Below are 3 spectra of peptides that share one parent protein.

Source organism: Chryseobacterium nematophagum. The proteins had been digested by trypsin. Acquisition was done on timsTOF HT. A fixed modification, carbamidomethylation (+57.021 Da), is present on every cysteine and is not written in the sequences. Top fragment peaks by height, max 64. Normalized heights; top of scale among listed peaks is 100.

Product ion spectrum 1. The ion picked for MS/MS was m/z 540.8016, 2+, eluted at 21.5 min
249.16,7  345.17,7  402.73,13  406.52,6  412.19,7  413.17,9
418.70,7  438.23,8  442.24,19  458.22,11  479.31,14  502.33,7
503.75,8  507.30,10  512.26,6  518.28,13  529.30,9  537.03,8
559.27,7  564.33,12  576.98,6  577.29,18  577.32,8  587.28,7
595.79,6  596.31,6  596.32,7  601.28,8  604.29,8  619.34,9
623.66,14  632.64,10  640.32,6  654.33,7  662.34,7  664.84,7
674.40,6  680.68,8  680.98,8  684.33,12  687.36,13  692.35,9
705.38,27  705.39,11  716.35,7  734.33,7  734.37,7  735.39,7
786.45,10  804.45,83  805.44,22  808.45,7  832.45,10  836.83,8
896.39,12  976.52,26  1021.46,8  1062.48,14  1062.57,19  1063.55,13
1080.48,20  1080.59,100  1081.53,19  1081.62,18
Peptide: YIVKDDVTK
Assignment confidence: 0.99
Labelled peaks:
mz,ion
249.16,a2
402.73,y7²⁺
559.27,y5-H2O
577.29,y5
619.34,b5
687.36,y6-H2O
705.38,y6
716.35,b6-H2O
734.37,b6
786.45,y7-H2O
804.45,y7

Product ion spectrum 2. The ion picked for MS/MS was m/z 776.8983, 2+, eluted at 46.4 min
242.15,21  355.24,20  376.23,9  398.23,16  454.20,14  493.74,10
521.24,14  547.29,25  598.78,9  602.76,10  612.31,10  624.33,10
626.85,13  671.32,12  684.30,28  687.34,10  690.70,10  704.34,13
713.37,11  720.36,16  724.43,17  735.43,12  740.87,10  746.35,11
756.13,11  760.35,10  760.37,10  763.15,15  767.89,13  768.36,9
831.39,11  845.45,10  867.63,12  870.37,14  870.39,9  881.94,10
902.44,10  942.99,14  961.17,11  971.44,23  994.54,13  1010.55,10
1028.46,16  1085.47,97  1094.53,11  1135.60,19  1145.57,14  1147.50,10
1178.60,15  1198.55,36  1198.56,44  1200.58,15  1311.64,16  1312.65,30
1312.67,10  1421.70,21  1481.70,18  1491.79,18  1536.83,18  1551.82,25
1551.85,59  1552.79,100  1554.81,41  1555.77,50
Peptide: LQIIGGTWYGGEMK
Assignment confidence: 0.99
Labelled peaks:
mz,ion
242.15,b2
355.24,b3
521.24,y5
684.30,y6
720.36,y13²⁺
767.89,p-H2O²⁺
870.37,y7
971.44,y8
1028.46,y9
1085.47,y10
1198.56,y11
1311.64,y12
1421.70,y13-H2O
1552.79,p

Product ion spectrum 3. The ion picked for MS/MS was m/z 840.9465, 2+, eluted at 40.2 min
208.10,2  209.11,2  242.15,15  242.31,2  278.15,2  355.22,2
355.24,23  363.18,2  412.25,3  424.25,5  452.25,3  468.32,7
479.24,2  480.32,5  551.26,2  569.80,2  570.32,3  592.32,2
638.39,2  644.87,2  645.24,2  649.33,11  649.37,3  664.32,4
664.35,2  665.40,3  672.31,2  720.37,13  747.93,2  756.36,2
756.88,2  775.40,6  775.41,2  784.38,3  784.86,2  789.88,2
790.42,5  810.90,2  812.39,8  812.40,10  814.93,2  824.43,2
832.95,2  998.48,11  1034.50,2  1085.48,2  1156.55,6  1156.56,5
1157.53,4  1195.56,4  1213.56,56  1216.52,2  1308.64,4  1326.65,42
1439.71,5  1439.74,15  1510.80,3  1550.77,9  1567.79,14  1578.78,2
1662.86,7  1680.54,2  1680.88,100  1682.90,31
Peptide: LQIIGGTWYGGEMKK
Assignment confidence: 0.99
Labelled peaks:
mz,ion
242.15,b2
355.24,b3
412.25,internal QIIG
468.32,b4
592.32,y5
649.33,y6
665.40,b7-H2O
720.37,y13²⁺
775.40,y14-H2O²⁺
812.40,y7
998.48,y8
1156.55,y10
1195.56,y11-H2O
1213.56,y11
1308.64,y12-H2O
1326.65,y12
1439.74,y13
1550.77,y14-NH3
1567.79,y14
1680.88,p

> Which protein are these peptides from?
Phosphoenolpyruvate carboxykinase (ATP) (pckA, A0A3M7TBK3).

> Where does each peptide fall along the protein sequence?
YIVKDDVTK (69-77), LQIIGGTWYGGEMK (194-207), LQIIGGTWYGGEMKK (194-208).

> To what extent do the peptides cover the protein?
A total of 24 of 539 residues (4%).